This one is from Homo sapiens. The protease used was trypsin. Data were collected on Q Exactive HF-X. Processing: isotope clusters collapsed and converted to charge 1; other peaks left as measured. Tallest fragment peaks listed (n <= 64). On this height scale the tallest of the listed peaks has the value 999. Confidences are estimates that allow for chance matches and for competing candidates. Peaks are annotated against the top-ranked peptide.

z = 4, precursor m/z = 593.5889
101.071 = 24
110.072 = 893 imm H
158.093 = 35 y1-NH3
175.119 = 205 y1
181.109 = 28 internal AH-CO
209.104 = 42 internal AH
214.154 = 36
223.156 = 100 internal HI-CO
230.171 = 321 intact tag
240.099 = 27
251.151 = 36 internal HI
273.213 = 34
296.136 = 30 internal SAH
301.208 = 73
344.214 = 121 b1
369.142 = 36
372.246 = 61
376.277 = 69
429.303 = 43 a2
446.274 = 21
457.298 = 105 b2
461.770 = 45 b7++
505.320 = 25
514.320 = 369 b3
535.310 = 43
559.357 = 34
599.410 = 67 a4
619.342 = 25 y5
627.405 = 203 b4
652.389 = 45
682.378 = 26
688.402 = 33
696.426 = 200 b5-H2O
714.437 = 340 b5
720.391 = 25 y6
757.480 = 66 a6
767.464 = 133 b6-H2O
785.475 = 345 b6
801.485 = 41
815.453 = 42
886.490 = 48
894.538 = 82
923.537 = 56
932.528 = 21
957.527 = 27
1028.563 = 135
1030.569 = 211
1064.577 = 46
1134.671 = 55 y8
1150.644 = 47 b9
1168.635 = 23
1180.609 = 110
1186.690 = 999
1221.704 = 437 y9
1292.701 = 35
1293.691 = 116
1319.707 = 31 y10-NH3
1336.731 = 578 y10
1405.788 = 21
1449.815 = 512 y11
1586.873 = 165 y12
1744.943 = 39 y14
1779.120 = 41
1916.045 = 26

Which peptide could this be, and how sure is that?
- (+229.16)-NIGISAHIDSGK(+229.16)TTLTER | near certain